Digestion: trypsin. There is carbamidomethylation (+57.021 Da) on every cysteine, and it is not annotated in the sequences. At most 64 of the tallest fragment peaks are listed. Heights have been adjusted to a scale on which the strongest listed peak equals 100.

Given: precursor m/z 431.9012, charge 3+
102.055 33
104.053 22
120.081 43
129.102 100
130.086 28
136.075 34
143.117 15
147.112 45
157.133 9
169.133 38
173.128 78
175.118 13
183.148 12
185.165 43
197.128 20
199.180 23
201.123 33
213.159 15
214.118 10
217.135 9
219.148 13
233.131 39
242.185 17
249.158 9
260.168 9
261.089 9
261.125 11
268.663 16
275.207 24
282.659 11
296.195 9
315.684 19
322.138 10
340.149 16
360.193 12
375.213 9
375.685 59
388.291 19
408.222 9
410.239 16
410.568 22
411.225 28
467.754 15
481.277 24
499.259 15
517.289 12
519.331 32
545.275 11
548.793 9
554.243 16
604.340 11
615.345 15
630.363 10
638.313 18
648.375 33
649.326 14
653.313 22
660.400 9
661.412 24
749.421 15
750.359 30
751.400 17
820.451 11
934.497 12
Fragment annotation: 147.112 y1 +K; 275.207 y2 +K; 388.291 y3 +L; 519.331 y4 +M; 260.168 y4++; 648.375 y5 +E; 749.421 y6 +T; 375.213 y6++; 820.451 y7 +A; 934.497 y8 +N; 467.754 y8++; 517.289 y9++ +V; 261.125 b2 +M[Oxidation]L; 360.193 b3 +V; 545.275 b5 +NA; 129.102 y1-H2O; 130.086 y1-NH3; 630.363 y5-H2O; 315.684 y5-H2O++; 197.128 b2-CH4SO; 296.195 b3-CH4SO; 410.239 b4-CH4SO; 481.277 b5-CH4SO; 233.131 a2; 410.568 precursor-CH4SO+++; 102.055 E immonium; 104.053 M immonium
Ranked matches: {"M[Oxidation]LVNATEMLKK": "confident"}
Chemical formula: C55H100N14O17S2
Calculated monoisotopic mass: 1292.6832 Da
Intensity explained: 44%
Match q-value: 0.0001